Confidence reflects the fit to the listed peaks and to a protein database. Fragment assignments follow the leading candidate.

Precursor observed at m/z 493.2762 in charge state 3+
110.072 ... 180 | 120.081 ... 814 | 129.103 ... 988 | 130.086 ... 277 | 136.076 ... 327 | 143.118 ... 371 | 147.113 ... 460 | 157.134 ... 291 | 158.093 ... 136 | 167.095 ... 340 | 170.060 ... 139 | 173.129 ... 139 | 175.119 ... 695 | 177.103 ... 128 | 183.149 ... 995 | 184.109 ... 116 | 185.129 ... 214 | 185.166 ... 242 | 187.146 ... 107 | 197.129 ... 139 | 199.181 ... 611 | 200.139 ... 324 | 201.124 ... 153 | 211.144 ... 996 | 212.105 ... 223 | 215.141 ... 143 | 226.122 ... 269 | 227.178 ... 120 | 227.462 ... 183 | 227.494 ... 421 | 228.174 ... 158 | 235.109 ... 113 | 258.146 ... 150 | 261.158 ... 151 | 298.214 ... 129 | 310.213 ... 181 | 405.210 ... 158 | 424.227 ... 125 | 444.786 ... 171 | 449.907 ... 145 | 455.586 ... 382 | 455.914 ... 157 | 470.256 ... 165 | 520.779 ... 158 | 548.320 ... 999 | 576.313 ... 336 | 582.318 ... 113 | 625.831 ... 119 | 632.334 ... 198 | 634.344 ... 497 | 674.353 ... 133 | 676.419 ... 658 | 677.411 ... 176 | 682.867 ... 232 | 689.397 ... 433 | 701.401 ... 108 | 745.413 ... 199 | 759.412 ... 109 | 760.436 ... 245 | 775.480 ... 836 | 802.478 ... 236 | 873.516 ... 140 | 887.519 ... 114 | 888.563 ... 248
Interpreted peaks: b2 211.144 | a2 183.149 | y1-18 129.103 | y11^2 634.344 | y1 147.113 | y1-17 130.086 | y12^2 682.867 | y7 745.413 | y6 632.334 | H immonium 110.072 | y8^2 470.256 | y9^2 520.779 | y4 405.210 | y2 261.158 | internal LSG 258.146 | y12-17^2 674.353 | y11-17^2 625.831
Candidate: LPNLTH[Carbamidomethyl]LNLSGNK (prob. 90%)
Molecular formula: C64H108N20O20
Monoisotopic mass: 1476.8049 Da
Matched intensity: 32%
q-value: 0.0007
Taxon: Homo sapiens
Measured neutral mass: 1476.807 Da

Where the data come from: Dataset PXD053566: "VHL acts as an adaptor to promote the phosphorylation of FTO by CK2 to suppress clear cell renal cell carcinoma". Sample from Homo sapiens. Peptides were generated by digestion with trypsin. MS instrument: Q Exactive HF | fragmentation: HCD.